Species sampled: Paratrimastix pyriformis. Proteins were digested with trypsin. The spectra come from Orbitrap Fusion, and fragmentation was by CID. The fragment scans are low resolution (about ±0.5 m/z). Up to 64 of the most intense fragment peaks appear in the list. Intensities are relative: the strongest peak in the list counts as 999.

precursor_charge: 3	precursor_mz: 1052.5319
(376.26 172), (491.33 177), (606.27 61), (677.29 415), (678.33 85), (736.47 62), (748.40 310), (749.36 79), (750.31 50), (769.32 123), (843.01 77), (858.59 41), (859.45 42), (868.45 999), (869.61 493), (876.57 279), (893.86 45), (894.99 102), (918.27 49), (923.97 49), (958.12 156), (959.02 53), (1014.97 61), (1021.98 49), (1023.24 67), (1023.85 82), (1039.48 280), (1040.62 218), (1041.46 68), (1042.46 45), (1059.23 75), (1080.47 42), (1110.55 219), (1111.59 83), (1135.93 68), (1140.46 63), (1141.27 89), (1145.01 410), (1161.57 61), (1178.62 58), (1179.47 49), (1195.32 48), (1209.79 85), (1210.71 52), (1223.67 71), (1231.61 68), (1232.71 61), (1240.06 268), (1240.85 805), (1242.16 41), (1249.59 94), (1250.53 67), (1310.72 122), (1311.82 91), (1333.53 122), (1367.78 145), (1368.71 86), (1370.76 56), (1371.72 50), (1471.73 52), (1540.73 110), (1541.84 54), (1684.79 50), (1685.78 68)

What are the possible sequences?
- [TMT6plex]-YGGVYVPDETGPGYTFLAYQAWDK[TMT6plex]	99%

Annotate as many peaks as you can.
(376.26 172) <y1>, (491.33 177) <y2>, (606.27 61) <b4>, (677.29 415) <y3>, (678.33 85) <y3 13C>, (736.47 62) <y10²⁺>, (748.40 310) <y4>, (749.36 79) <y4 13C>, (750.31 50) <none>, (769.32 123) <b5>, (843.01 77) <b14²⁺>, (858.59 41) <none>, (859.45 42) <y5-NH3>, (868.45 999) <b6>, (869.61 493) <b6 13C>, (876.57 279) <y5>, (893.86 45) <none>, (894.99 102) <y13²⁺>, (918.27 49) <none>, (923.97 49) <y14²⁺>, (958.12 156) <b16-H2O²⁺>, (959.02 53) <none>, (1014.97 61) <none>, (1021.98 49) <none>, (1023.24 67) <none>, (1023.85 82) <b17²⁺>, (1039.48 280) <y6>, (1040.62 218) <y6 13C>, (1041.46 68) <none>, (1042.46 45) <none>, (1059.23 75) <b18²⁺>, (1080.47 42) <b8>, (1110.55 219) <y7>, (1111.59 83) <y7 13C>, (1135.93 68) <none>, (1140.46 63) <b19²⁺>, (1141.27 89) <none>, (1145.01 410) <y18²⁺>, (1161.57 61) <none>, (1178.62 58) <none>, (1179.47 49) <none>, (1195.32 48) <none>, (1209.79 85) <none>, (1210.71 52) <none>, (1223.67 71) <y8>, (1231.61 68) <none>, (1232.71 61) <none>, (1240.06 268) <b21²⁺>, (1240.85 805) <none>, (1242.16 41) <none>, (1249.59 94) <none>, (1250.53 67) <none>, (1310.72 122) <b10>, (1311.82 91) <b10 13C>, (1333.53 122) <b22²⁺>, (1367.78 145) <b11>, (1368.71 86) <b11 13C>, (1370.76 56) <y9>, (1371.72 50) <y9 13C>, (1471.73 52) <y10>, (1540.73 110) <none>, (1541.84 54) <none>, (1684.79 50) <b14>, (1685.78 68) <none>

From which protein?
Glycogen debranching enzyme (PAPYR_5993, A0ABQ8UKS1), residues 278 to 301.